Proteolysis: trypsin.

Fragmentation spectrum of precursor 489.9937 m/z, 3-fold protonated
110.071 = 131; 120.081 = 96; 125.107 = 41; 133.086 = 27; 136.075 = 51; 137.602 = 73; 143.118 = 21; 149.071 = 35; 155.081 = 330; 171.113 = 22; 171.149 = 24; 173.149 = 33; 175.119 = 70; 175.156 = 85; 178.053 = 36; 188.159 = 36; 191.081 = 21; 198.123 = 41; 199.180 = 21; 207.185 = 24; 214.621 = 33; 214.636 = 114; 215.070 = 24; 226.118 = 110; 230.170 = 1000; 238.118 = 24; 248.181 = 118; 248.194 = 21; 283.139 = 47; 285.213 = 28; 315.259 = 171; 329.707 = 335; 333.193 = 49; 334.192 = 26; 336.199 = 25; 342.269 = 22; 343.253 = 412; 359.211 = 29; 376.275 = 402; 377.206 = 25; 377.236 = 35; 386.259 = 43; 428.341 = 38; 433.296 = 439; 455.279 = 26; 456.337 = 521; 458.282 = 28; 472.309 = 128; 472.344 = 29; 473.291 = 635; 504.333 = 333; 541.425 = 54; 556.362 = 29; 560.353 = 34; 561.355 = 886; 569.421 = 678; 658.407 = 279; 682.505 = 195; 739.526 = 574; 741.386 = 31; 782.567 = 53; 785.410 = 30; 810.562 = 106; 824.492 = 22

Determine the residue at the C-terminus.
Lysine (K).

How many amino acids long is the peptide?
Peptide length = 11 residues.

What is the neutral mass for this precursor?
Neutral mass = 3 × (m/z − 1.00728) = 1466.959 Da.

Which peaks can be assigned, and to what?
- y1, 376.275
- y2, 433.296
- y3, 504.333
- y4, 561.355
- y5, 658.407
- y5²⁺, 329.707
- b1, 343.253
- b2, 456.337
- b3, 569.421
- b4, 682.505
- b5, 739.526
- b6, 810.562
- a1, 315.259
- a2, 428.341
- a3, 541.425
- a6, 782.567
- internal LG-CO, 143.118
- internal PG, 155.081
- internal LG, 171.113
- internal GAP, 226.118
- internal GAPG, 283.139
- intact tag, 230.170

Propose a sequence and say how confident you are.
(+229.16)-IILLGAPGAGK(+229.16), very strong